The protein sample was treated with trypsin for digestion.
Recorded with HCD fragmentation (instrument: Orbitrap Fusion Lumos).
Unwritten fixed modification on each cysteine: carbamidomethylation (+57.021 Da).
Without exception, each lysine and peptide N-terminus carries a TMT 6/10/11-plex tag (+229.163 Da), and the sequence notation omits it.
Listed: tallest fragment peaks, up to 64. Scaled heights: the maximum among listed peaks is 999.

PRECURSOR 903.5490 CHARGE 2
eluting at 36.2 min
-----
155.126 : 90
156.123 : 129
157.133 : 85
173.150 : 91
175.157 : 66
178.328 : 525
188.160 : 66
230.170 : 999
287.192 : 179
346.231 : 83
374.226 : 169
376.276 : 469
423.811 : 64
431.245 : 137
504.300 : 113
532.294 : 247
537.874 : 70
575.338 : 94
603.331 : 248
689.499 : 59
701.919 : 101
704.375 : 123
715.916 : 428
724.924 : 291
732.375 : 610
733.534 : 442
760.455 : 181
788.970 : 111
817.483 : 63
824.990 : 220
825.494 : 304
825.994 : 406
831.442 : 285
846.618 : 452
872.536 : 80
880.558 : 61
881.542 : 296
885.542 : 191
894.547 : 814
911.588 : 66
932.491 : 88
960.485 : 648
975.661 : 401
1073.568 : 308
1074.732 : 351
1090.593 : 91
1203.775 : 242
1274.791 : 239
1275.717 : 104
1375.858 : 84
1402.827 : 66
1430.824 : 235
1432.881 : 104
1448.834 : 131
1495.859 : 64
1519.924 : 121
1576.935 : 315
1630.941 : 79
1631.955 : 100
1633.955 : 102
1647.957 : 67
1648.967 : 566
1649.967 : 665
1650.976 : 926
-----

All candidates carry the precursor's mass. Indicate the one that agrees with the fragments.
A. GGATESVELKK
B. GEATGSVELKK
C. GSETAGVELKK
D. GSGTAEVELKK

D, sequence GSGTAEVELKK.

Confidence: firm, 99%
Explained peaks: 230.17 [tag ion] | 287.19 [b1] | 346.23 [a2] | 374.23 [b2] | 376.28 [y1] | 431.25 [b3] | 504.30 [a4] | 532.29 [b4] | 537.87 [y5(2+)] | 575.34 [a5] | 603.33 [b5] | 704.38 [a6] | 715.92 [b10(2+)] | 732.38 [b6] | 733.53 [y2] | 760.46 [y10(2+)] | 831.44 [b7] | 846.62 [y3] | 894.55 [parent-H2O(2+)] | 932.49 [a8] | 960.49 [b8] | 975.66 [y4] | 1073.57 [b9] | 1074.73 [y5] | 1203.78 [y6] | 1375.86 [y8] | 1402.83 [a10] | 1430.82 [b10] | 1432.88 [y9] | 1519.92 [y10]